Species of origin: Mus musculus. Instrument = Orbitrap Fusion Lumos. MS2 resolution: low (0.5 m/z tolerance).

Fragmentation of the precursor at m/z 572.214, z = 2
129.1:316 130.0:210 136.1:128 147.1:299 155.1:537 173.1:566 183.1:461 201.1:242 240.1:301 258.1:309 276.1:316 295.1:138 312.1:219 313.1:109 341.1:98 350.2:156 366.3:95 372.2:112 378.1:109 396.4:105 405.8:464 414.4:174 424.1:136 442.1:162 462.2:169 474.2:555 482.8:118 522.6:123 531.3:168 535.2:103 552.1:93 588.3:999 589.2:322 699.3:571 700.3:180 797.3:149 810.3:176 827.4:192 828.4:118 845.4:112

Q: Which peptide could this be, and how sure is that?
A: EAEQGS[+79.9663]GEEK
Confidence: 99%

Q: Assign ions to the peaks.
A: 147.1 (y1), 276.1 (y2), 462.2 (y4), 201.1 (b2), 129.1 (y1-H2O), 531.3 (y5-H3PO4), 588.3 (y6-H3PO4), 797.3 (y7-NH3), 845.4 (y8-H3PO4), 183.1 (b2-H2O), 312.1 (b3-H2O), 173.1 (a2), 589.2 (y6-H3PO4 M+1)